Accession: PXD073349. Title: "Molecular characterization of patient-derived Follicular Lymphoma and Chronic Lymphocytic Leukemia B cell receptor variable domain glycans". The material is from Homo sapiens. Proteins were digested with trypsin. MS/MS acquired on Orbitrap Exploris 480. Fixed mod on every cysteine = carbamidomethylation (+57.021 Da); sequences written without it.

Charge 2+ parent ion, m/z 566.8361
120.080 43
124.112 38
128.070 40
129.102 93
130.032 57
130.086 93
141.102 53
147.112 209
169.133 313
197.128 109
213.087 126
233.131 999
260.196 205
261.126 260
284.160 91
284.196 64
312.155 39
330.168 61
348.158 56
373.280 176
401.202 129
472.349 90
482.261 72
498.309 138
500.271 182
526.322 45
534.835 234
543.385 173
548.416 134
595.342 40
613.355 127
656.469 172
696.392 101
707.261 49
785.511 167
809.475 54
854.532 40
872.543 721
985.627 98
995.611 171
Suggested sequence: M[Oxidation]LSELAVILK - high, 99%
Mods: oxidation on M1
Calculated monoisotopic mass: 1131.6573 Da
Error: +0.3 ppm
Share of listed intensity explained: 73%
Cleavages seen: 9 of 9
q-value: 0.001
Protein match: BRCA1-associated RING domain protein 1 (BARD1, Q99728)
Taxon: Homo sapiens
Measured neutral mass: 1131.658 Da
Stretches of unproven order: none
Ion assignments: a2 = 233.131 | y8 = 872.543 | b2 = 261.126 | prec-CH4SO(2+) = 534.835 | y1 = 147.112 | y2 = 260.196 | y3 = 373.280 | y5 = 543.385 | y6 = 656.469 | y7 = 785.511 | internal-SELA = 401.202 | b2-CH4SO = 197.128 | b7-CH4SO = 696.392 | y9 = 985.627 | y1-H2O = 129.102 | y1-NH3 = 130.086 | b3-CH4SO = 284.160 | y4 = 472.349 | internal-LAV = 284.196 | internal-LSE = 330.168 | b3 = 348.158 | b8-CH4SO = 809.475 | y8-H2O = 854.532 | internal-LSE-H2O = 312.155